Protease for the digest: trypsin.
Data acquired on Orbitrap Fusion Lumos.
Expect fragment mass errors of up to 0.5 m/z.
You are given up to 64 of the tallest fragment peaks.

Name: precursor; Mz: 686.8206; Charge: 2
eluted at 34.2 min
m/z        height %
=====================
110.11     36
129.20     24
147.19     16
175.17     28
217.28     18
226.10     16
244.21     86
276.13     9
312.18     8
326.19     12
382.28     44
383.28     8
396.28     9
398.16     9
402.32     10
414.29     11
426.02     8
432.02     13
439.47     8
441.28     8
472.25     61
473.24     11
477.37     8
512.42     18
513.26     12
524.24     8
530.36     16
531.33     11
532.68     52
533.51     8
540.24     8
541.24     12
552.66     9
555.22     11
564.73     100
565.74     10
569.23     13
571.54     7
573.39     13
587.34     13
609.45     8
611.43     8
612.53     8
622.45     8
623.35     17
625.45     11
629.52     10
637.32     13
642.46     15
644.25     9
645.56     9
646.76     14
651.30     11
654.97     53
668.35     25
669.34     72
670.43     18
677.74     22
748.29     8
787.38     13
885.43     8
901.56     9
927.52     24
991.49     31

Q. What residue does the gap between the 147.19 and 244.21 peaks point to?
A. The observed gap, 97.02, agrees with the residue mass of proline (P), 97.05.

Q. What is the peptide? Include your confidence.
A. MLHGM[+15.9949]AEQGSAPK
Estimated probability: 99%
Runners-up: none found

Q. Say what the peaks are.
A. Imm-H at 110.11, y(1)-H2O at 129.20, y(1) at 147.19, a(2) at 217.28, y(2) at 244.21, b(3) at 382.28, b(3)+i at 383.28, y(4) at 402.32, b(4) at 439.47, y(5)-H2O at 441.28, b(9)-H2O^2 at 477.37, y(11)^2 at 564.73, y(6) at 587.34, prec-H2O^2 at 677.74, y(8) at 787.38, y(10) at 991.49

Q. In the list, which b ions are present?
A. b3 and b4.

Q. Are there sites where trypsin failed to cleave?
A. No site was missed.